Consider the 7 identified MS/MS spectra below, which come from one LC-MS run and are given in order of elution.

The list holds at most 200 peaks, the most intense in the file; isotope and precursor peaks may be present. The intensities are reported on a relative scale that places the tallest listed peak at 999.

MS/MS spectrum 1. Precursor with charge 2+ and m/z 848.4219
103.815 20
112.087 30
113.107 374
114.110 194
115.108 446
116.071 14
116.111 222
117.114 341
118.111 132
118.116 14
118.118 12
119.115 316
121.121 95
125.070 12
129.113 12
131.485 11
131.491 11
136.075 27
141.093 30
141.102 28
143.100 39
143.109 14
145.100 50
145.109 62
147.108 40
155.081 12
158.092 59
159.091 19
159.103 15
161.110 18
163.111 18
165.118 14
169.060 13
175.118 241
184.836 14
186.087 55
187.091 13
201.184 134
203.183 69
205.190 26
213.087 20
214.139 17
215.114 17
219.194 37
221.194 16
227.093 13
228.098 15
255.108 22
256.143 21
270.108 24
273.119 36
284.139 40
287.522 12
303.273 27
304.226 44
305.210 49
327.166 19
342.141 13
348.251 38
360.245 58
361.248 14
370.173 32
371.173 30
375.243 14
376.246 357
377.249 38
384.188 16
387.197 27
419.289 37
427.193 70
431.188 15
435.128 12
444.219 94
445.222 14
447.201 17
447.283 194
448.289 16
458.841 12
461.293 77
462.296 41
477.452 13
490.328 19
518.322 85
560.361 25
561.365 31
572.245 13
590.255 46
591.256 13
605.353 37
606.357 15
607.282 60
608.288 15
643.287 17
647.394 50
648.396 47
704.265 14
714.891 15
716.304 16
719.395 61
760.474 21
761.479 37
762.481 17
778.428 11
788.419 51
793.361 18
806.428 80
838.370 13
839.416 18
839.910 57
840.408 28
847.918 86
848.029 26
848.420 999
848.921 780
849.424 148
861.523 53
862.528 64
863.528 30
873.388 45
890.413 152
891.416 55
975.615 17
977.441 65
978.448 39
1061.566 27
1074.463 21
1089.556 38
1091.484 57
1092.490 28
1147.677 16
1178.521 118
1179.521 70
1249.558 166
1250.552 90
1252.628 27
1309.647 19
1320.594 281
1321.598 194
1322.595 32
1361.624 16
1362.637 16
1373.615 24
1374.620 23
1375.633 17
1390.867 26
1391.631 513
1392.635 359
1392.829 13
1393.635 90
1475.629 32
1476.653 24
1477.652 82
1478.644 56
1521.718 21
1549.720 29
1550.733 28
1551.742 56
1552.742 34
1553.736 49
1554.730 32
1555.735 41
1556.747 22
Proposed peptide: [iTRAQ8plex]-AAASNSPWYGPDR [0.99]
Modifications: an iTRAQ 8-plex tag on the N-terminus
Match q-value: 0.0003
Stretches of unproven order: P11-D12
Peaks accounted for:
112.087 Imm-R-NH3
113.107 tag reporter
114.110 tag reporter
115.108 tag reporter
116.111 tag reporter
117.114 tag reporter
118.111 tag reporter
118.116 tag reporter
118.118 tag reporter
119.115 tag reporter
121.121 tag reporter
129.113 Imm-R
136.075 Imm-Y
155.081 int(GP)
158.092 y1-NH3
159.091 Imm-W
175.118 y1
213.087 int(PD)
256.143 int(PW-CO)
270.108 int(GPD)
273.119 y2-NH3
284.139 int(PW)
305.210 tag ion
348.251 a1
370.173 y3-NH3
371.173 int(SPW)
376.246 b1
377.249 b1 13C
387.197 y3
419.289 a2
427.193 y4-NH3
444.219 y4
445.222 y4 13C
447.201 int(PWY)
447.283 b2
448.289 b2 13C
490.328 a3
518.322 b3
590.255 y5-NH3
591.256 y5-NH3 13C
605.353 b4
606.357 b4 13C
607.282 y5
608.288 y5 13C
716.304 int(PWYGPD)
719.395 b5
788.419 b6-H2O
793.361 y6
806.428 b6
839.416 p-H2O^2
839.910 p-NH3^2
840.408 p-NH3^2 13C
848.420 p^2
848.921 p^2 13C
849.424 p^2 13C2
873.388 y7-NH3
890.413 y7
891.416 y7 13C
977.441 y8
978.448 y8 13C
1061.566 a8
1074.463 y9-NH3
1089.556 b8
1091.484 y9
1092.490 y9 13C
1178.521 y10
1179.521 y10 13C
1249.558 y11
1250.552 y11 13C
1252.628 b9
1309.647 b10
1320.594 y12
1321.598 y12 13C
1322.595 y12 13C2
1521.718 b12

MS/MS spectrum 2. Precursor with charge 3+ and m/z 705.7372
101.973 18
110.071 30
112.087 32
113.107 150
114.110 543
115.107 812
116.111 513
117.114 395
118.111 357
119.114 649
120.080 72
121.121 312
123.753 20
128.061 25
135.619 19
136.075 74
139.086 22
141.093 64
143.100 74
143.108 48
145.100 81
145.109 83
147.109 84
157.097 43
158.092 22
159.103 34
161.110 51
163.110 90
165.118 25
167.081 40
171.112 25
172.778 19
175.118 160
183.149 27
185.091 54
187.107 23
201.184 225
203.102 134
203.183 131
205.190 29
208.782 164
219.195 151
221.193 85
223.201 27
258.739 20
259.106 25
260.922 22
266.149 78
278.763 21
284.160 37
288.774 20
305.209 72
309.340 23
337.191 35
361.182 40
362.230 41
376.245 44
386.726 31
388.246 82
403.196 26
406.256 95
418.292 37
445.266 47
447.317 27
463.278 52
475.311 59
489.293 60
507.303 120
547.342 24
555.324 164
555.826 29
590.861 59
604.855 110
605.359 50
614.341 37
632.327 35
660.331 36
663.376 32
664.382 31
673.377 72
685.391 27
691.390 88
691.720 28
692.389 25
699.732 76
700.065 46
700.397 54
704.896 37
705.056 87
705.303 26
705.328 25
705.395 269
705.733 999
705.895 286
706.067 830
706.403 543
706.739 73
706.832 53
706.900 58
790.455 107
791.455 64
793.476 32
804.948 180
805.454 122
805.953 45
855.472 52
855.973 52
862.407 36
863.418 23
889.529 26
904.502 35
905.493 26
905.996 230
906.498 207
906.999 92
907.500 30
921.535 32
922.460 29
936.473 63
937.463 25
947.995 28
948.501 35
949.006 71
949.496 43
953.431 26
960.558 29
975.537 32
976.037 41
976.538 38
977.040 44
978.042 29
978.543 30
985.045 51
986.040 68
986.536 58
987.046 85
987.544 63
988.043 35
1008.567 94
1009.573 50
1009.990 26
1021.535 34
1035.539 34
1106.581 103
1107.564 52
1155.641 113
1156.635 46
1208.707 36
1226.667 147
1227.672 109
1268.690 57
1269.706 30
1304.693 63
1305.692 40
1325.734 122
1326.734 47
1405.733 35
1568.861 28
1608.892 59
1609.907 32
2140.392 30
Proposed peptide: [iTRAQ8plex]-TTPSVVAFSQK[iTRAQ8plex]GER [0.99]
Modifications: an iTRAQ 8-plex tag on the N-terminus and an iTRAQ 8-plex tag on K11
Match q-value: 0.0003
Stretches of unproven order: P3-S4, G12-E13
Peaks accounted for:
112.087 Imm-R-NH3
113.107 tag reporter
114.110 tag reporter
115.107 tag reporter
116.111 tag reporter
117.114 tag reporter
118.111 tag reporter
119.114 tag reporter
121.121 tag reporter
158.092 y1-NH3
175.118 y1
266.149 int(PSV-H2O)
284.160 int(PSV)
305.209 tag ion
361.182 y3
406.256 b1
489.293 b2-H2O
507.303 b2
663.376 y9^2
673.377 b4-H2O
691.390 b4
692.389 b4 13C
699.732 p-H2O^3
700.065 p-H2O^3 13C
700.397 p-H2O^3 13C2
705.733 p^3
706.067 p^3 13C
706.403 p^3 13C2
706.739 p^3 13C3
790.455 b5
791.455 b5 13C
793.476 y4
804.948 y12^2
805.454 y12^2 13C
805.953 y12^2 13C2
855.472 y13^2
855.973 y13^2 13C
889.529 b6
904.502 y5-NH3
921.535 y5
960.558 b7
1008.567 y6
1009.573 y6 13C
1155.641 y7
1156.635 y7 13C
1226.667 y8
1227.672 y8 13C
1304.693 b10-H2O
1305.692 b10-H2O 13C
1325.734 y9
1326.734 y9 13C
1608.892 y12
1609.907 y12 13C

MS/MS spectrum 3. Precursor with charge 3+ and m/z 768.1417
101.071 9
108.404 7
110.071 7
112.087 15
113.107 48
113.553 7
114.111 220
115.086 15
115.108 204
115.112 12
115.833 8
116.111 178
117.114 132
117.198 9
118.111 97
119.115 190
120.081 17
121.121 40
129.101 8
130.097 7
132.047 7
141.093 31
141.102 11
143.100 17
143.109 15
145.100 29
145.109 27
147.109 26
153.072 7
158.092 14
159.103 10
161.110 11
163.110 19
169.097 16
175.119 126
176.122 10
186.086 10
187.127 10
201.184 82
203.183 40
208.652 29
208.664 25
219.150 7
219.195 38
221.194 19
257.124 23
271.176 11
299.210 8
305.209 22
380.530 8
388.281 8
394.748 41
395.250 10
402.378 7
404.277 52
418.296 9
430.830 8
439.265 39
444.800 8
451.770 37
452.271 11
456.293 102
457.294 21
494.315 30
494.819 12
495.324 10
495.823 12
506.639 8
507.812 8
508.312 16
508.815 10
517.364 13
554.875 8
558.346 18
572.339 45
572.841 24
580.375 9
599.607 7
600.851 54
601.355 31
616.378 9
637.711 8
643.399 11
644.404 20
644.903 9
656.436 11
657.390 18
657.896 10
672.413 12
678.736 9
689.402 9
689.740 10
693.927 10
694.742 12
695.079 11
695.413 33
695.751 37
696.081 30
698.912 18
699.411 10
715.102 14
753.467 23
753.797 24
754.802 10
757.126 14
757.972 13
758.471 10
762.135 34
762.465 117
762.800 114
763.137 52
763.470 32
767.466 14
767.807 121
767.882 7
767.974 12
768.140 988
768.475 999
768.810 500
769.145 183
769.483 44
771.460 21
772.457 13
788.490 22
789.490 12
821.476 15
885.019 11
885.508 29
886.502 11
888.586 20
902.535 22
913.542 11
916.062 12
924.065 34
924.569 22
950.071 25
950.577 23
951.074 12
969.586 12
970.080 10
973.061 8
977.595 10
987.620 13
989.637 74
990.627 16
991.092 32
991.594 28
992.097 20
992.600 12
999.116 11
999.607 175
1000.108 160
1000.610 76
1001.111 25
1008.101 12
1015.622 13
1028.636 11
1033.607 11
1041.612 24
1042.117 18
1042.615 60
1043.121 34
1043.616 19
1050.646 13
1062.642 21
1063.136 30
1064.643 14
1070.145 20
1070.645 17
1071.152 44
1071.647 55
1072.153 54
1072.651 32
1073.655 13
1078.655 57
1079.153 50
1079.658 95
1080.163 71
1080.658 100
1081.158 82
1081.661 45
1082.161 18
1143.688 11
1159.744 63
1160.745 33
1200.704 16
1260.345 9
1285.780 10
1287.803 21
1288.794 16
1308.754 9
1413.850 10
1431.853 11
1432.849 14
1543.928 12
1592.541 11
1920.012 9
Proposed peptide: [iTRAQ8plex]-VLRDNIQGITK[iTRAQ8plex]PAIR [0.99]
Modifications: an iTRAQ 8-plex tag on the N-terminus and an iTRAQ 8-plex tag on K11
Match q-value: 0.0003
Stretches of unproven order: R3-D4, P12-A13
Peaks accounted for:
101.071 Imm-Q
112.087 Imm-R-NH3
113.107 tag reporter
114.111 tag reporter
115.108 tag reporter
115.112 tag reporter
116.111 tag reporter
117.114 tag reporter
118.111 tag reporter
119.115 tag reporter
121.121 tag reporter
141.102 int(PA-CO)
158.092 y1-NH3
169.097 int(PA)
175.119 y1
176.122 y1 13C
186.086 int(QG)
271.176 y2-NH3
305.209 tag ion
394.748 b4^2
395.250 b4^2 13C
404.277 b1
439.265 y4-NH3
444.800 y5^2
451.770 b5^2
452.271 b5^2 13C
456.293 y4
457.294 y4 13C
508.312 b6^2
508.815 b6^2 13C
517.364 b2
572.339 b7^2
572.841 b7^2 13C
580.375 y8^2
600.851 b8^2
601.355 b8^2 13C
644.404 y9^2
644.903 y9^2 13C
656.436 b3-NH3
657.390 b9^2
657.896 b9^2 13C
698.912 b10-H2O^2
699.411 b10-H2O^2 13C
757.972 y11^2
758.471 y11^2 13C
762.135 p-H2O^3
762.465 p-NH3^3
762.800 p-NH3^3 13C
763.137 p-NH3^3 13C2
763.470 p-NH3^3 13C3
768.140 p^3
768.475 p^3 13C
768.810 p^3 13C2
769.145 p^3 13C3
771.460 b4-NH3
772.457 b4-NH3 13C
788.490 b4
789.490 b4 13C
885.019 y13-NH3^2
885.508 b5-NH3
888.586 y5
902.535 b5
924.065 b11^2
924.569 b11^2 13C
950.071 y14^2
950.577 y14^2 13C
951.074 y14^2 13C2
987.620 a6
989.637 y6
999.116 b13-H2O^2
999.607 b13-NH3^2
1000.108 b13-NH3^2 13C
1000.610 b13-NH3^2 13C2
1001.111 b13-NH3^2 13C3
1008.101 b13^2
1015.622 b6
1064.643 b14^2
1143.688 b7
1159.744 y8
1160.745 y8 13C
1200.704 b8
1287.803 y9

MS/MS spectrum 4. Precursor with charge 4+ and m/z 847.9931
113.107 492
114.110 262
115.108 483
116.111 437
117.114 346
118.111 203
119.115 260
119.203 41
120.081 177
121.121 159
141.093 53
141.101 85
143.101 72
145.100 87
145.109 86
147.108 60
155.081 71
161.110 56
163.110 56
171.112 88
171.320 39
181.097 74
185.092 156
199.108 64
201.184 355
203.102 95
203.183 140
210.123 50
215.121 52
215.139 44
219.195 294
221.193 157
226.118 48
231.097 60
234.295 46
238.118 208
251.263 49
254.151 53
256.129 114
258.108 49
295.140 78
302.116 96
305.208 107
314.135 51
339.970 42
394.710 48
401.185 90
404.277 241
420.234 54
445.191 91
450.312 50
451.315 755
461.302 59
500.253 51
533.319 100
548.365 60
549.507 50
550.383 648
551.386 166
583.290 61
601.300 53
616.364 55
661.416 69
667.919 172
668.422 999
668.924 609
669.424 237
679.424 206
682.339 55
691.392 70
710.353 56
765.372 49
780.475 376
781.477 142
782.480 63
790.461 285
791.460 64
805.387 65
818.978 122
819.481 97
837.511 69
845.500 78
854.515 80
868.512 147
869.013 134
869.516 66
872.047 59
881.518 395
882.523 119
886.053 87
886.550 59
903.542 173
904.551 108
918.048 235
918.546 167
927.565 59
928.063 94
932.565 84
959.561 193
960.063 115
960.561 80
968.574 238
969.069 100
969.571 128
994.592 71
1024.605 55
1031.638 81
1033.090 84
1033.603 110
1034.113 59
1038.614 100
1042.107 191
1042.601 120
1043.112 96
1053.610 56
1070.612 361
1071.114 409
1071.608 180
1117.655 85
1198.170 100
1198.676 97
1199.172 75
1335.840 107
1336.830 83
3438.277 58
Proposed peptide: [iTRAQ8plex]-VETGVIK[iTRAQ8plex]PGM[Oxidation]VVTFGPTGLTTEVK[iTRAQ8plex] [0.95]
Modifications: an iTRAQ 8-plex tag on the N-terminus, an iTRAQ 8-plex tag on K7, oxidation on M10 and an iTRAQ 8-plex tag on K24
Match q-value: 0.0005
Stretches of unproven order: T3-G4, P8-M10, P16-G18
Peaks accounted for:
113.107 tag reporter
114.110 tag reporter
115.108 tag reporter
116.111 tag reporter
117.114 tag reporter
118.111 tag reporter
119.115 tag reporter
121.121 tag reporter
155.081 int(PG)
171.112 int(GL)
181.097 int(PT-H2O)
185.092 int(TT-H2O)
199.108 int(PT)
203.102 int(TT)
215.139 int(LT)
231.097 int(ET)
238.118 int(GPT-H2O)
256.129 int(GPT)
302.116 int(PGM[Oxidation])
401.185 int(PGM[Oxidation]V)
404.277 b1
451.315 y1
500.253 int(PGM[Oxidation]VV)
533.319 b2
550.383 y2
551.386 y2 13C
601.300 int(PGM[Oxidation]VVT)
616.364 b3-H2O
661.416 y3-H2O
668.422 b7^2
668.924 b7^2 13C
669.424 b7^2 13C2
679.424 y3
691.392 b4
780.475 y4
781.477 y4 13C
782.480 y4 13C2
790.461 b5
791.460 b5 13C
818.978 b10^2
819.481 b10^2 13C
868.512 b11^2
869.013 b11^2 13C
869.516 b11^2 13C2
881.518 y5
882.523 y5 13C
903.542 b6
904.551 b6 13C
918.048 b12^2
918.546 b12^2 13C
959.561 b13-H2O^2
960.063 b13-H2O^2 13C
960.561 b13-H2O^2 13C2
968.574 b13^2
969.069 b13^2 13C
969.571 b13^2 13C2
994.592 y6
1033.090 b14-H2O^2
1042.107 b14^2
1042.601 b14^2 13C
1043.112 b14^2 13C2
1070.612 b15^2
1071.114 b15^2 13C
1071.608 b15^2 13C2
1198.170 b18^2
1198.676 b18^2 13C
1199.172 b18^2 13C2
1335.840 b7

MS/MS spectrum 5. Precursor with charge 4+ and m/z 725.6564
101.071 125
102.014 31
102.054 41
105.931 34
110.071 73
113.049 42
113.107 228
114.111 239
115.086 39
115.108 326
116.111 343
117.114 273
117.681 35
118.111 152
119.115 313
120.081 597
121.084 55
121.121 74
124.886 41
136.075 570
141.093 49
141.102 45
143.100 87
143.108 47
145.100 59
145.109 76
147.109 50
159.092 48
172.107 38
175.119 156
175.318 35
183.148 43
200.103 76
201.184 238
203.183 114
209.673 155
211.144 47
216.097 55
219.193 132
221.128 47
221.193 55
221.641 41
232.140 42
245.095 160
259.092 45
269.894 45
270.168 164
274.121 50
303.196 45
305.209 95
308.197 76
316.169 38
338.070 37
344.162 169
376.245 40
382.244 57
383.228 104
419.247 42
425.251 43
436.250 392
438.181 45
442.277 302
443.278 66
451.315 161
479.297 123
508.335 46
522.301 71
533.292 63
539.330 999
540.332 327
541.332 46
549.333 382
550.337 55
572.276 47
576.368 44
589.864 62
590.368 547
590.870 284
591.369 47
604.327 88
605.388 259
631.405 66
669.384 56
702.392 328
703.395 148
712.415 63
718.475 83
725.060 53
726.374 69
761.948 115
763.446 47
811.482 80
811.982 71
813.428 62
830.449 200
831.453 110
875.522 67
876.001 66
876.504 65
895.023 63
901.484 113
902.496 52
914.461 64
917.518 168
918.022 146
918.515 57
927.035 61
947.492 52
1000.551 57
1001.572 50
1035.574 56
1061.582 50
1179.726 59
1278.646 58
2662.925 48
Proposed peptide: [iTRAQ8plex]-MIPTK[iTRAQ8plex]PM[Oxidation]VVETFAQYPPLGR [0.99]
Modifications: an iTRAQ 8-plex tag on the N-terminus, an iTRAQ 8-plex tag on K5 and oxidation on M7
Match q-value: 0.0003
Stretches of unproven order: P3-K5, P6-M7, T11-F12, P17-L18
Peaks accounted for:
101.071 Imm-Q
102.054 Imm-E
113.107 tag reporter
114.111 tag reporter
115.108 tag reporter
116.111 tag reporter
117.114 tag reporter
118.111 tag reporter
119.115 tag reporter
121.121 tag reporter
136.075 Imm-Y
172.107 int(AQ-CO)
175.119 y1
183.148 int(IP-CO)
200.103 int(AQ)
211.144 int(IP)
221.641 y4^2
232.140 y2
245.095 int(PM[Oxidation])
270.168 y5^2
305.209 tag ion
308.197 int(PPL)
344.162 int(PM[Oxidation]V)
425.251 y4-NH3
436.250 b1
442.277 y4
443.278 y4 13C
522.301 y5-NH3
539.330 y5
540.332 y5 13C
541.332 y5 13C2
549.333 b2
550.337 b2 13C
572.276 int(PM[Oxidation]VVE)
590.368 b5^2
590.870 b5^2 13C
591.369 b5^2 13C2
631.405 int(PTK[iTRAQ8plex])
702.392 y6
703.395 y6 13C
712.415 b7^2
761.948 b8^2
811.482 b9^2
811.982 b9^2 13C
813.428 y7-NH3
830.449 y7
831.453 y7 13C
876.001 b10^2
876.504 b10^2 13C
901.484 y8
917.518 b11-H2O^2
918.022 b11-H2O^2 13C
1035.574 b13^2
1179.726 b5
1278.646 y11

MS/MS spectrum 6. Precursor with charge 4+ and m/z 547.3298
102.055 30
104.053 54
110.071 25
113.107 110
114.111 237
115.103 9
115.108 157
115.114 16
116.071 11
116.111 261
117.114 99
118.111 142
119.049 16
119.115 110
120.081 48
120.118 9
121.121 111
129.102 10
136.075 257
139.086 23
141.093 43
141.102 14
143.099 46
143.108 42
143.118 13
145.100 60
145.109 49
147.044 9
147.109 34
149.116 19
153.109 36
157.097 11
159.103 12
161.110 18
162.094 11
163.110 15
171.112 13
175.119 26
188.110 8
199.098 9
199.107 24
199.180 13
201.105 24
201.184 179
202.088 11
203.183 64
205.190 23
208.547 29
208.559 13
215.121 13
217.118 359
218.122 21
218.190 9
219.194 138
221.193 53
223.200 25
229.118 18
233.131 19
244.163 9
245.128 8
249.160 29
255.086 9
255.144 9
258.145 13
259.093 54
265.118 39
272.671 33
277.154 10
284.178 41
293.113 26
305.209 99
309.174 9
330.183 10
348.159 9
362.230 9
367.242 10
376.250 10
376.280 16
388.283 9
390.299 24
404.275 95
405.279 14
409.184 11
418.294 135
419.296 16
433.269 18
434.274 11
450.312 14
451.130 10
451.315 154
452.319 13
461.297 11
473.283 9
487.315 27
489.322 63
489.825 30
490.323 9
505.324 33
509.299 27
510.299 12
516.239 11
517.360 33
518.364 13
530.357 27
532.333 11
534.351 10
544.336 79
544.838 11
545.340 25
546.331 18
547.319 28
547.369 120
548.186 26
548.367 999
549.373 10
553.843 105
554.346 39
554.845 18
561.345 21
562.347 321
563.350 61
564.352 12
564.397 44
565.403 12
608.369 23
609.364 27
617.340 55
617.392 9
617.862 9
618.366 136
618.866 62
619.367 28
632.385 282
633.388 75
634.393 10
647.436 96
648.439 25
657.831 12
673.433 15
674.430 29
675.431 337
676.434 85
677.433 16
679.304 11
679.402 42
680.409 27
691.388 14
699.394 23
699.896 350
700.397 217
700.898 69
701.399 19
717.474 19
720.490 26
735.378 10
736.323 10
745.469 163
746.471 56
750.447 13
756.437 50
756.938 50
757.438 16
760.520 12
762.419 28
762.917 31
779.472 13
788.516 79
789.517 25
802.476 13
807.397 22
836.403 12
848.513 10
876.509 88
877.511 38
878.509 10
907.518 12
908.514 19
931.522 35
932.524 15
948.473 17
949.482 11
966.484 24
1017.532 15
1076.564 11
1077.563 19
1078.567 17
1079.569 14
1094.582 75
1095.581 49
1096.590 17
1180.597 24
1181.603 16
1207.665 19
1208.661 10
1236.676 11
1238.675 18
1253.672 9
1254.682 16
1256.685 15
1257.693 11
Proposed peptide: [iTRAQ8plex]-ISGLIYEETRGVLK[iTRAQ8plex] [0.99]
Modifications: an iTRAQ 8-plex tag on the N-terminus and an iTRAQ 8-plex tag on K14
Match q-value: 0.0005
Stretches of unproven order: T9-R10
Peaks accounted for:
102.055 Imm-E
113.107 tag reporter
114.111 tag reporter
115.103 tag reporter
115.108 tag reporter
115.114 tag reporter
116.111 tag reporter
117.114 tag reporter
118.111 tag reporter
119.115 tag reporter
120.118 tag reporter
121.121 tag reporter
129.102 int(GV-CO)
136.075 Imm-Y
143.118 int(GL-CO)
157.097 int(GV)
171.112 int(GL)
249.160 int(IY-CO)
258.145 int(SGL)
259.093 int(EE)
265.118 int(YE-CO)
277.154 int(IY)
293.113 int(YE)
305.209 tag ion
390.299 a1
418.294 b1
419.296 b1 13C
451.315 y1
452.319 y1 13C
487.315 b2-H2O
489.322 y6^2
489.825 y6^2 13C
490.323 y6^2 13C2
505.324 b2
516.239 int(EETR)
534.351 a3
544.336 b3-H2O
545.340 b3-H2O 13C
553.843 y7^2
554.346 y7^2 13C
554.845 y7^2 13C2
562.347 b3
563.350 b3 13C
564.352 b3 13C2
564.397 y2
565.403 y2 13C
609.364 y8-H2O^2
618.366 y8^2
618.866 y8^2 13C
619.367 y8^2 13C2
647.436 a4
648.439 a4 13C
675.431 b4
676.434 b4 13C
677.433 b4 13C2
691.388 y9-NH3^2
699.896 y9^2
700.397 y9^2 13C
700.898 y9^2 13C2
701.399 y9^2 13C3
720.490 y4
756.437 y10^2
756.938 y10^2 13C
757.438 y10^2 13C2
760.520 a5
762.419 b11^2
762.917 b11^2 13C
788.516 b5
789.517 b5 13C

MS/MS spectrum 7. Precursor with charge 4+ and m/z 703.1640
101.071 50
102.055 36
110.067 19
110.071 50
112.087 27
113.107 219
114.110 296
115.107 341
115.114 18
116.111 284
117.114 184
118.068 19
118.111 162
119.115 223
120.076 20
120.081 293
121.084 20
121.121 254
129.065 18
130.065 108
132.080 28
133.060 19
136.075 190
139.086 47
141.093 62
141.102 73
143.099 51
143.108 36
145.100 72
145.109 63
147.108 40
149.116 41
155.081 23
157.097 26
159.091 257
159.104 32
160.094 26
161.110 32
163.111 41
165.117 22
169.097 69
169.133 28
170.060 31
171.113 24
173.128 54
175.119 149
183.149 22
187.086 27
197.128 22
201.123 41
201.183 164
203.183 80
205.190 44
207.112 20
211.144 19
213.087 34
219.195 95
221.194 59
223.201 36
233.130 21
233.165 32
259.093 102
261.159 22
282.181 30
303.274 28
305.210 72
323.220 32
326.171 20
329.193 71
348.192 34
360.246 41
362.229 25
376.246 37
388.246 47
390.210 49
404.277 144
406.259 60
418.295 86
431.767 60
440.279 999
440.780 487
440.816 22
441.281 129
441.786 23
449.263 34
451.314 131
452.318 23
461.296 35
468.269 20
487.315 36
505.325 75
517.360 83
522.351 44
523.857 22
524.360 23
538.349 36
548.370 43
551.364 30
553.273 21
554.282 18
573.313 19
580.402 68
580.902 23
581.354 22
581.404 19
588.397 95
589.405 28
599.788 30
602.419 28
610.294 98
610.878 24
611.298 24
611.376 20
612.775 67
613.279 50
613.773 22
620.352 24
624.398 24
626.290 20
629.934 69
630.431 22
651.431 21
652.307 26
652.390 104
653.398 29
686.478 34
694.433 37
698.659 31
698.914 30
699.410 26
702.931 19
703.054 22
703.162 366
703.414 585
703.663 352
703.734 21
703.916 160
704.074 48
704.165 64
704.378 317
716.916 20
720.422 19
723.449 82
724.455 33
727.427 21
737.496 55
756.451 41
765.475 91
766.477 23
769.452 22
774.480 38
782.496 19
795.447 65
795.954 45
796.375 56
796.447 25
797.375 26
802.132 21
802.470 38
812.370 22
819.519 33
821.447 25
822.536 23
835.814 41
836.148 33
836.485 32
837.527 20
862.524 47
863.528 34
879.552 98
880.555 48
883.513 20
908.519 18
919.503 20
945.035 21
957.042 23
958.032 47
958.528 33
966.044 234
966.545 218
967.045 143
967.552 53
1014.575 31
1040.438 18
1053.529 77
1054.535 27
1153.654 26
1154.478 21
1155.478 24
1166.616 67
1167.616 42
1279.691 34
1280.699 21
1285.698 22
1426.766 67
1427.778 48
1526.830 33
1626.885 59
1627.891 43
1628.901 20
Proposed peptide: [iTRAQ8plex]-TVFIIGATNRPDIIDPALLRPGR [0.90]
Modifications: an iTRAQ 8-plex tag on the N-terminus
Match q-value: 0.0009
Stretches of unproven order: I5-R10, P11-D12, A17-R20, P21-G22
Peaks accounted for:
112.087 Imm-R-NH3
113.107 tag reporter
114.110 tag reporter
115.107 tag reporter
115.114 tag reporter
116.111 tag reporter
117.114 tag reporter
118.111 tag reporter
119.115 tag reporter
121.121 tag reporter
175.119 y1
282.181 int(PAL)
305.210 tag ion
326.171 int(PDI)
329.193 y3
406.259 b1
431.767 y8-NH3^2
440.279 y8^2
440.780 y8^2 13C
441.281 y8^2 13C2
441.786 y8^2 13C3
468.269 y4-NH3
487.315 b2-H2O
505.325 b2
551.364 int(PALLR)
554.282 int(PDIID)
581.354 y5-NH3
610.878 y11^2
611.376 y11^2 13C
624.398 a3
652.390 b3
653.398 b3 13C
694.433 y6-NH3
698.659 p-H2O^4
698.914 p-NH3^4
703.162 p^4
703.414 p^4 13C
703.663 p^4 13C2
703.916 p^4 13C3
716.916 y13^2
765.475 b4
766.477 b4 13C
782.496 y7
795.447 b12^2
795.954 b12^2 13C
802.132 y22^3
802.470 y22^3 13C
862.524 y8-NH3
863.528 y8-NH3 13C
879.552 y8
880.555 y8 13C
908.519 b14^2
957.042 b15-H2O^2
958.032 y18-NH3^2
958.528 y18-NH3^2 13C
966.044 b15^2
966.545 b15^2 13C
967.045 b15^2 13C2
967.552 b15^2 13C3
1014.575 b16^2

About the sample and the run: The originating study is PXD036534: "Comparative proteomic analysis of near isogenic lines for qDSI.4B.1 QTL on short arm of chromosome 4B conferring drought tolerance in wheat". Sample source (organism): Triticum aestivum. Sample details: strain: near-isogenic line pair qDSI.4B.1-8; material: flag leaf; time: 7 days after anthesis; fraction: 8. Cleaved with trypsin. The instrument used was Q Exactive HF.